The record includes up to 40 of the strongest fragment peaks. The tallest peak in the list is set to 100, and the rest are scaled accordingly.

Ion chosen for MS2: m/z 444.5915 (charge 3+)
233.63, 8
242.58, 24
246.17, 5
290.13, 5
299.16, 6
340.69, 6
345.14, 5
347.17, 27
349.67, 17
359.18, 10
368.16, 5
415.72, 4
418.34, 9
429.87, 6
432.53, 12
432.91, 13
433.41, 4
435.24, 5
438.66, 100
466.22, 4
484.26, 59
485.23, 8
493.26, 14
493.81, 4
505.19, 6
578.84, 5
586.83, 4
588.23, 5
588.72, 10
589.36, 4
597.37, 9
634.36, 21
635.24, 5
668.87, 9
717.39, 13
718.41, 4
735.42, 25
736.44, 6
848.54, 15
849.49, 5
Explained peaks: 242.58 is y4++, 246.17 is y2, 290.13 is y5-H2O++, 299.16 is y5++, 340.69 is y6-H2O++, 347.17 is y3, 349.67 is y6++, 359.18 is b4-H2O++, 368.16 is b4++, 415.72 is b5-H2O++, 418.34 is b1, 438.66 is prec-H2O+++, 466.22 is y4-H2O, 484.26 is y4, 485.23 is y4 M+1, 493.26 is b6++, 505.19 is b2, 597.37 is y5, 634.36 is b3, 635.24 is b3 M+1, 717.39 is b4-H2O, 718.41 is b4-H2O M+1, 735.42 is b4, 736.44 is b4 M+1, 848.54 is b5, 849.49 is b5 M+1
Peptide candidates:
#1 (+304.21)-ISETLHTAR (prob. 99%)
Mods: a TMTpro tag on the N-terminus
Calculated mass: 1330.7530 Da
Intensity explained: 82%
Cleavages seen: 7 of 8
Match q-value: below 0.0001
Protein: Putative Adenosine kinase (KY5_2143c, A0A291Q602)
Protein positions: 93-101
Taxon: Streptomyces formicae
Residues the ladder does not order: A8-R9

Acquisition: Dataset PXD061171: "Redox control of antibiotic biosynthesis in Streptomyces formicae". Sample organism: Streptomyces formicae. Experimental condition: material: whole-cell biomass; medium: SFM agar; time: 5 days growth. The sample was digested using trypsin. Setup: Orbitrap Eclipse, CID. Fragment masses are of low resolution, good to about 0.5 m/z.